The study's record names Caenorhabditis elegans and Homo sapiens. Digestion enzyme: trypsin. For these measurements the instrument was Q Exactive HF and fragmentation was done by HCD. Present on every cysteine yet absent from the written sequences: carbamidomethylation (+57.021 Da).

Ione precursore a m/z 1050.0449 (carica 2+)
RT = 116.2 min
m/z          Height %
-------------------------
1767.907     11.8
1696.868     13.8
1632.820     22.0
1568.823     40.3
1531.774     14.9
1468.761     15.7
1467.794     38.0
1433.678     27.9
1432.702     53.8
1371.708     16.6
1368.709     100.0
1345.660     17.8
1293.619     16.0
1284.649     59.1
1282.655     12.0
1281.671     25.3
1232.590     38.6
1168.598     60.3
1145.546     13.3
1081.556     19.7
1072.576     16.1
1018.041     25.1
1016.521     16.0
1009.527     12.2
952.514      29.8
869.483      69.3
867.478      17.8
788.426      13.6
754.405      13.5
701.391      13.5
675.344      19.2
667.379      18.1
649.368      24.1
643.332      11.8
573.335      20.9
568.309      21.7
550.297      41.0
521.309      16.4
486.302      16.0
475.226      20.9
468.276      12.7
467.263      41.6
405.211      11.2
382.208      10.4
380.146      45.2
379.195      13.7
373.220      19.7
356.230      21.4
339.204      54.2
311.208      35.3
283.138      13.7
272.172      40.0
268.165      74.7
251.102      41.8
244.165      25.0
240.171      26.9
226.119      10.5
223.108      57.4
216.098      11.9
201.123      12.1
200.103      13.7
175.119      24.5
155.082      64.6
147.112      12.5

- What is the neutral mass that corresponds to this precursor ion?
  Neutral mass = 2 × (m/z − 1.00728) = 2098.075 Da.

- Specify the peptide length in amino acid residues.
  A total of 20 residues.

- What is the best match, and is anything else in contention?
  PGIAQTVSLSEM(+15.99)PAQSLTPR
Match probability: 99%

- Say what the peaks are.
  175.12 -> y1 | 272.17 -> y2 | 373.22 -> y3 | 486.30 -> y4 | 573.34 -> y5 | 701.39 -> y6 | 869.48 -> y8 | 1016.52 -> y9 | 1145.55 -> y10 | 1232.59 -> y11 | 1345.66 -> y12 | 1432.70 -> y13 | 1531.77 -> y14 | 1632.82 -> y15 | 155.08 -> b2 | 268.17 -> b3 | 339.20 -> b4 | 467.26 -> b5 | 568.31 -> b6 | 667.38 -> b7 | 754.41 -> b8 | 867.48 -> b9 | 952.51 -> y9-CH4SO | 1081.56 -> y10-CH4SO | 1168.60 -> y11-CH4SO | 1281.67 -> y12-CH4SO | 1368.71 -> y13-CH4SO | 1568.82 -> y15-CH4SO | 550.30 -> b6-H2O | 649.37 -> b7-H2O | 240.17 -> a3 | 311.21 -> a4 | 1018.04 -> precursor-CH4SO++ | 200.10 -> internal AQ | 201.12 -> internal TV | 216.10 -> internal QS

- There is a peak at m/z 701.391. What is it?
  At m/z 701.391: y6, corresponding to the last 6 residues (QSLTPR), charge 1+.

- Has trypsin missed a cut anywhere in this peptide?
  No missed sites.

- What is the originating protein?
  TEP1-F (tep-1, Q7YTU0, Caenorhabditis elegans), residues 93 to 112.

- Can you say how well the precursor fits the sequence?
  The mass error is +1.1 ppm, as the calculated m/z is 1050.0437.